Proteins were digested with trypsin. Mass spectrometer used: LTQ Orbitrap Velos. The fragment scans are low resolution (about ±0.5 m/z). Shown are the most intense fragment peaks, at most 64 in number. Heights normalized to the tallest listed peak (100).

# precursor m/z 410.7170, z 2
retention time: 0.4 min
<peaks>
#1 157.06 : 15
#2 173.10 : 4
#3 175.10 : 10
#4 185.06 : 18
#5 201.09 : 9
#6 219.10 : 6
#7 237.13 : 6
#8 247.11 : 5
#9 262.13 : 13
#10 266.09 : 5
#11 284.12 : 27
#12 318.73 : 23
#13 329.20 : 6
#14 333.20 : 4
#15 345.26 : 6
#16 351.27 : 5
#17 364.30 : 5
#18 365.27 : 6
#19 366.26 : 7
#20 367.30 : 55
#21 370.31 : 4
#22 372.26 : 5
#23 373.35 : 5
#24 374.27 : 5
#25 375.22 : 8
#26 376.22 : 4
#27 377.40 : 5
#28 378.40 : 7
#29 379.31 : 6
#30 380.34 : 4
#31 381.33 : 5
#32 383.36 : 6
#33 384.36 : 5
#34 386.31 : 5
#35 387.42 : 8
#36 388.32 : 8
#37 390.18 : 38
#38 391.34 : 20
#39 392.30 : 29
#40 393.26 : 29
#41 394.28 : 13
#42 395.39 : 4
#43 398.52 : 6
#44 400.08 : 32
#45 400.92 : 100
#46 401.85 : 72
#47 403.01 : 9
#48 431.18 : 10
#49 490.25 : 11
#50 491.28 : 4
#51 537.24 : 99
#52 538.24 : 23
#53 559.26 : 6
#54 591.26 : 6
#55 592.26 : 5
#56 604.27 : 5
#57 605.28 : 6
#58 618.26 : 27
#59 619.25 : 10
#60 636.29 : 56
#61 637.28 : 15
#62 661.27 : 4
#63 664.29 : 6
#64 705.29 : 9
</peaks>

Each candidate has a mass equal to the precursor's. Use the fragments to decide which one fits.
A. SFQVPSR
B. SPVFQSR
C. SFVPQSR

B fits best. The b and y ion matches total 4 for A, 11 for B and 6 for C.

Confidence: very high
Peak labels: 157.06 is a2 or y1-H2O | 175.10 is y1 | 185.06 is b2 | 262.13 is y2 | 266.09 is b3-H2O | 284.12 is b3 | 318.73 is y5 2+ | 367.30 is y6 2+ | 372.26 is y3-H2O | 390.18 is y3 | 431.18 is b4 | 537.24 is y4 | 538.24 is y4 M+1 | 559.26 is b5 | 618.26 is y5-H2O or a6 | 636.29 is y5 | 637.28 is y5 M+1